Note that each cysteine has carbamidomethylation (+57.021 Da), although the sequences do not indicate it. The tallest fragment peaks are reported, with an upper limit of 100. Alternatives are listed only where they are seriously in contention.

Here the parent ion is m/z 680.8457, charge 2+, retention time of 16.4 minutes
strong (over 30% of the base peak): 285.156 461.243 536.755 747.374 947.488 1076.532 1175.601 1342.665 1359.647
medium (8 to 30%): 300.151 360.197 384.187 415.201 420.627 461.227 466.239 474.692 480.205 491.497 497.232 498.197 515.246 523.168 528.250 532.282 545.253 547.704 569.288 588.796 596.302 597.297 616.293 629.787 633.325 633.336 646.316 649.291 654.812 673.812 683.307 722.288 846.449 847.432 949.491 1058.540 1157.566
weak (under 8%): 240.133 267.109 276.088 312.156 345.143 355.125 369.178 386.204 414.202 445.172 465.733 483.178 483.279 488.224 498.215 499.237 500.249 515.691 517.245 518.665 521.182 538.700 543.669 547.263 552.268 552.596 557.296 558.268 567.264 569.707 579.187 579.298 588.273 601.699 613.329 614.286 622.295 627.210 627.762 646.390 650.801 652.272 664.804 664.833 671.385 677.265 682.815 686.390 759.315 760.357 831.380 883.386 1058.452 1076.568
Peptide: NAVETVNTATGQR
Confidence in the match: confident, 99%
Not ruled out: n/a
PTMs: none | Calculated monoisotopic mass: 1359.6743 Da | Error: +1.9 ppm | Backbone bonds with an ion: 9 of 12 | Protein match: ATP synthase subunit beta (atpD, Q9A2V9) | Protein positions: 88-100 | Taxon: Caulobacter vibrioides | Observed mass: 1359.677 Da | Peptide ends: one end was not made by the enzyme
Fragment ions: 285.156 b3; 360.197 y3; 386.204 a4; 414.202 b4; 461.243 y4; 465.733 y9-NH3++; 497.232 b5-H2O; 498.215 b5-NH3; 515.246 b5; 532.282 y5; 579.298 y11-H2O++; 596.302 b6-H2O; 597.297 b6-NH3; 616.293 y6-NH3; 633.336 y6; 747.374 y7; 846.449 y8; 947.488 y9; 1058.540 y10-H2O; 1076.532 y10; 1175.601 y11

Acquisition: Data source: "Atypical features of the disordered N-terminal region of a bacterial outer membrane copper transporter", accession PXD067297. The sample derives from Caulobacter vibrioides NA1000. Enzyme used for proteolysis: trypsin. What were the spectra measured on? timsTOF Pro.